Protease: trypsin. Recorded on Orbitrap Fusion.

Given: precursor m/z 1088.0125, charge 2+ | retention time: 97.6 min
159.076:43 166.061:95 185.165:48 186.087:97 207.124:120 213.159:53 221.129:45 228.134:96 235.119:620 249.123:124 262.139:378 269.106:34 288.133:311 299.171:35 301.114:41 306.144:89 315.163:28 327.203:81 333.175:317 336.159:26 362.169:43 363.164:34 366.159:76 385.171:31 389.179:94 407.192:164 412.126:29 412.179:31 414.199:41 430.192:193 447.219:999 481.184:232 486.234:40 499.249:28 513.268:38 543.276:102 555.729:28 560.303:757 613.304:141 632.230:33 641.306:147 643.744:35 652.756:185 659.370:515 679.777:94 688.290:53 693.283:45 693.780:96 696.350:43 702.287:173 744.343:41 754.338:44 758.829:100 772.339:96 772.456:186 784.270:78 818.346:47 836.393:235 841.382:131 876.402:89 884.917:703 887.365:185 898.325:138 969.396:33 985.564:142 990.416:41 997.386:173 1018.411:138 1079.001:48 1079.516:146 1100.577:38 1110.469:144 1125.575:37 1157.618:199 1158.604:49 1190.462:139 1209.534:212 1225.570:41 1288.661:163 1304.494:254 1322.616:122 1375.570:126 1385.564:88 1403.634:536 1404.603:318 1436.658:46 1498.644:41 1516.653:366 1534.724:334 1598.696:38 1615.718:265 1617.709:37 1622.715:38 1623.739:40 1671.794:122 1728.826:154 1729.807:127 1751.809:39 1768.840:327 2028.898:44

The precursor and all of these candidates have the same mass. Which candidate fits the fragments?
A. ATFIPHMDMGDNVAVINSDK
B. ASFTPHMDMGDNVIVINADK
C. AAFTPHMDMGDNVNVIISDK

B (ASFTPHMDMGDNVIVINADK). The counts of b and y ions that match are 2 for A, 31 for B and 2 for C.

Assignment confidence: 99%
Interpreted peaks: 159.076 is b2; 185.165 is internal VI-CO; 186.087 is internal NA; 207.124 is internal PH-CO; 213.159 is internal VI; 221.129 is internal FT-CO; 228.134 is internal IN; 235.119 is internal PH; 249.123 is internal FT; 262.139 is y2; 269.106 is internal HM; 288.133 is b3-H2O; 299.171 is internal INA; 301.114 is internal NAD; 306.144 is b3; 315.163 is y3-H2O; 327.203 is internal NVI; 333.175 is y3; 366.159 is internal PHM; 389.179 is b4-H2O; 407.192 is b4; 414.199 is internal INAD; 430.192 is y4-NH3; 447.219 is y4; 481.184 is internal PHMD; 486.234 is b5-H2O; 543.276 is y5-NH3; 560.303 is y5; 613.304 is a6; 641.306 is b6; 643.744 is b12-H2O^2+; 652.756 is b12^2+; 659.370 is y6; 693.283 is b13-H2O^2+; 693.780 is b13-NH3^2+; 702.287 is b13^2+; 744.343 is a7; 754.338 is b7-H2O; 758.829 is b14^2+; 772.339 is b7; 772.456 is y7; 836.393 is y15^2+; 876.402 is y16-NH3^2+; 884.917 is y16^2+; 887.365 is b8; 985.564 is y9; 990.416 is a9; 1018.411 is b9; 1079.001 is p-H2O^2+; 1079.516 is p-NH3^2+; 1100.577 is y10; 1157.618 is y11; 1190.462 is b11; 1288.661 is y12; 1304.494 is b12; 1385.564 is b13-H2O; 1498.644 is b14-H2O; 1516.653 is b14; 1534.724 is y14; 1598.696 is b15-NH3; 1615.718 is b15; 1671.794 is y15; 1728.826 is b16; 1751.809 is y16-NH3; 1768.840 is y16; 2028.898 is b19